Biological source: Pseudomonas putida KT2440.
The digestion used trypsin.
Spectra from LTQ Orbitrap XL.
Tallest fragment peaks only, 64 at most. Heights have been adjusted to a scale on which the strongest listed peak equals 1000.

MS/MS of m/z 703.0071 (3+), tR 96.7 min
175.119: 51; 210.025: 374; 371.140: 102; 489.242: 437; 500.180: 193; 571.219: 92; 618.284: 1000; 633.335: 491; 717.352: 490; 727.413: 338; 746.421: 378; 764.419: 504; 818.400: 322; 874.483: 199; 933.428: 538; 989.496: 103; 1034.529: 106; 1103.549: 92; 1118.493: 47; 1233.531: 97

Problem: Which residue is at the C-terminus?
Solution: Residue: arginine (R).

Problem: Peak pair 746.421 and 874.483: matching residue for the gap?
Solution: Measured gap 128.062 versus residue mass 128.059: a match to glutamine (Q).

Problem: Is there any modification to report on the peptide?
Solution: The answer is no.

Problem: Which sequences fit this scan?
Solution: IRAYELQDGGADTVEANER 99%

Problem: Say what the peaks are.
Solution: 175.12 (y1), 489.24 (y4), 618.28 (y5), 633.34 (b5), 717.35 (y6), 746.42 (b6), 818.40 (y7), 874.48 (b7), 933.43 (y8), 989.50 (b8), 1103.55 (b10), 1233.53 (y12)

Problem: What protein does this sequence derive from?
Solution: GTP cyclohydrolase-2 (ribA, Q88QH1), residues 102 to 120.

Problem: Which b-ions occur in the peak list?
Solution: b5, b6, b7, b8 and b10.